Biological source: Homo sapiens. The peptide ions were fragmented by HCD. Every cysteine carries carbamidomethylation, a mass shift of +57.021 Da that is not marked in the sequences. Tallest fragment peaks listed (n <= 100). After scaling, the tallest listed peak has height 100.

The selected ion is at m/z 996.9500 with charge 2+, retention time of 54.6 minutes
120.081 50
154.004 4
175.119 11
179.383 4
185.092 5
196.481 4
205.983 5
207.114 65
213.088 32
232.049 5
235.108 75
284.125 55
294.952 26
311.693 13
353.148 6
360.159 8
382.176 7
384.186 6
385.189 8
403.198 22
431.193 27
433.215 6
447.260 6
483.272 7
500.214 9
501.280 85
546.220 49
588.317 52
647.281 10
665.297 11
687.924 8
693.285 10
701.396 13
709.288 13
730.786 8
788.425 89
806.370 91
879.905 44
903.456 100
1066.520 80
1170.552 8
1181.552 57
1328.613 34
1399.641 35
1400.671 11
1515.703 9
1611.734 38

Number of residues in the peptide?
Number of residues: 17.

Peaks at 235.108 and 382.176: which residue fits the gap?
The distance between the peaks is 147.068, which fits the residue mass of phenylalanine (F), 147.068.

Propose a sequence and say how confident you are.
SFFPDAFDYN[Deamidated]SLSPTQR [90%]

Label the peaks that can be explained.
imm F 120.081
y1 175.119
int. SP 185.092
a2 207.114
int. PD 213.088
b2 235.108
int. PDA 284.125
int. FPD 360.159
b3 382.176
int. FPDA 431.193
y4-H2O 483.272
y4 501.280
int. PDAFD 546.220
y5 588.317
b6-H2O 647.281
b6 665.297
y6 701.396
int. PDAFDY 709.288
y7 788.425
y14++ 806.370
y15++ 879.905
y8 903.456
y9 1066.520
y10 1181.552
y11 1328.613
y12 1399.641
y14 1611.734